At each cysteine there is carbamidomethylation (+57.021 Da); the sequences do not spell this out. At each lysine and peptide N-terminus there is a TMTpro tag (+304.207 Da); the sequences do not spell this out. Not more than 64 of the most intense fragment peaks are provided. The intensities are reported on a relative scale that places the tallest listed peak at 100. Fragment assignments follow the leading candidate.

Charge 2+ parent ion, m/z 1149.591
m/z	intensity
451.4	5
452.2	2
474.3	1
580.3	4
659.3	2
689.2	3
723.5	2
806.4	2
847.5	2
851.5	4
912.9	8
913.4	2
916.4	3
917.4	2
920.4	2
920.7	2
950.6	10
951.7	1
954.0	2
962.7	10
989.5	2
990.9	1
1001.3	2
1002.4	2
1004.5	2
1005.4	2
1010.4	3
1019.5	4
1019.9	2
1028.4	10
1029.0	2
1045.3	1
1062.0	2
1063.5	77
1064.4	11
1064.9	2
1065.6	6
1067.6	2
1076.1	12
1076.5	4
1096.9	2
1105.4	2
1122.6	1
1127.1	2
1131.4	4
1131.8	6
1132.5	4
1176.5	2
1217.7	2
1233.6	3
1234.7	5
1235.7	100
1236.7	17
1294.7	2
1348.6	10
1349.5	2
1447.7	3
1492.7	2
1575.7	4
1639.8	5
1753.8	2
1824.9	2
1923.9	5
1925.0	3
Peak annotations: 474.3 -> y5, 659.3 -> y7, 723.5 -> b4, 806.4 -> y8, 851.5 -> b5, 950.6 -> b6, 951.7 -> b6 M+1, 1063.5 -> y10, 1064.4 -> y10 M+1, 1065.6 -> b7, 1105.4 -> b8-NH3, 1122.6 -> b8, 1217.7 -> b9-H2O, 1233.6 -> y12, 1235.7 -> b9, 1236.7 -> b9 M+1, 1348.6 -> y13, 1349.5 -> y13 M+1, 1447.7 -> y14, 1492.7 -> b11, 1575.7 -> y15, 1639.8 -> b12, 1824.9 -> b14, 1923.9 -> b15, 1925.0 -> b15 M+1
Call: FASLQVDGLPCFNAVGGLE
Match confidence: secure, 99%
PTMs: only the fixed ones
Formula: C97[13C]7H161N23[15N]2O31S
Monoisotopic mass: 2297.1687 Da
Matched intensity: 68%
Bond coverage: 10 of 18
From protein: Dimethylglycine oxidase (KY5_1140, A0A291Q3R3)
Stretches of unproven order: F1-L4, P10-C11, N13-A14, G16-E19

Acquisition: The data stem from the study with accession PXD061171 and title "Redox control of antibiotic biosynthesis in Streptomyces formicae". Organism of origin: Streptomyces formicae. Experimental condition: material: whole-cell biomass; medium: SFM agar; time: 5 days growth. Proteins were digested with trypsin. MS2 spectra: CID, acquired on Orbitrap Eclipse. Fragment tolerance: 0.5 m/z.